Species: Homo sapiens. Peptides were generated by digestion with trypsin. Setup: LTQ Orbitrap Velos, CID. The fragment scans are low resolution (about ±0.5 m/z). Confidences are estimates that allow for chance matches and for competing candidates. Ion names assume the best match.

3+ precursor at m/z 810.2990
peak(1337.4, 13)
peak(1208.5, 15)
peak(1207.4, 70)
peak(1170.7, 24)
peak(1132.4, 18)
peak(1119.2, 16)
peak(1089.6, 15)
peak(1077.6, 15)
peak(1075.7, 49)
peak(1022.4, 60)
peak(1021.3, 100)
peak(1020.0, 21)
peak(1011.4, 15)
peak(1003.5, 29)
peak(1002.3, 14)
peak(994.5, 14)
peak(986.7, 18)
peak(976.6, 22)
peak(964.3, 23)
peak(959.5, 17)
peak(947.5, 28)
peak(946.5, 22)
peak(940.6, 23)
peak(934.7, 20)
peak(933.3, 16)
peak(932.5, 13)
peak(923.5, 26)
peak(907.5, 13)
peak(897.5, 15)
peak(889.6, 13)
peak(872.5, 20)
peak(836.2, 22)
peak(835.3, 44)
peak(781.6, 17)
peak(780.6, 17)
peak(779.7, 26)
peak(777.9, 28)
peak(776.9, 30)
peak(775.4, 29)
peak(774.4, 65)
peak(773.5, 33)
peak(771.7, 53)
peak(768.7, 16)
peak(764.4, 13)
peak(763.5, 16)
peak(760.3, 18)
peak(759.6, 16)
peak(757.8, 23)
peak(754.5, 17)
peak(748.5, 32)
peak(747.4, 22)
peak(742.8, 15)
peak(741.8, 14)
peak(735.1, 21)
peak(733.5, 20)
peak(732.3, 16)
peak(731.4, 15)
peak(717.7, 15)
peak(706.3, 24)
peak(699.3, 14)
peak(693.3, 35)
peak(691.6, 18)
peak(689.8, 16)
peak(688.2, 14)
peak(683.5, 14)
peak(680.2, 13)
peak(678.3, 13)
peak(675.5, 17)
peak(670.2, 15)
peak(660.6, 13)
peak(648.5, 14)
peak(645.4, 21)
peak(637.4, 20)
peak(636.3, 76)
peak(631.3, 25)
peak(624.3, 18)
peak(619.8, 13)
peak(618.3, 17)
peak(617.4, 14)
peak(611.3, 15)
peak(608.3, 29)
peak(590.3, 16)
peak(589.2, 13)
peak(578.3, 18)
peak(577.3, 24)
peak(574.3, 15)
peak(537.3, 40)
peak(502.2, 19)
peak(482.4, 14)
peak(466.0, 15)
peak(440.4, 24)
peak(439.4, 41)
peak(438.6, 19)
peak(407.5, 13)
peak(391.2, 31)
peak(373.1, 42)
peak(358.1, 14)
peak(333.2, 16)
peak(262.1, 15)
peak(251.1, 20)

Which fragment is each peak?
251.1 a2; 262.1 y1; 391.2 y2; 502.2 y3-H2O; 537.3 b4; 577.3 y4; 608.3 a5; 618.3 b5-H2O; 636.3 b5; 637.4 b5 isotope; 688.2 y5-H2O; 693.3 b6; 706.3 y5; 733.5 b14++; 774.4 b7-H2O; 775.4 b7-H2O isotope; 835.3 y6; 836.2 y6 isotope; 907.5 b8; 964.3 y7; 994.5 b9; 1020.0 b19++; 1021.3 y8; 1022.4 y8 isotope; 1075.7 b20-H2O++; 1132.4 y9-H2O; 1207.4 y10; 1208.5 y10 isotope

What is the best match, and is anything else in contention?
  DYEEVGVDSVEGEGEEEGEEY(ph): confident, 99%

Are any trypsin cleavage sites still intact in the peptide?
No site was missed.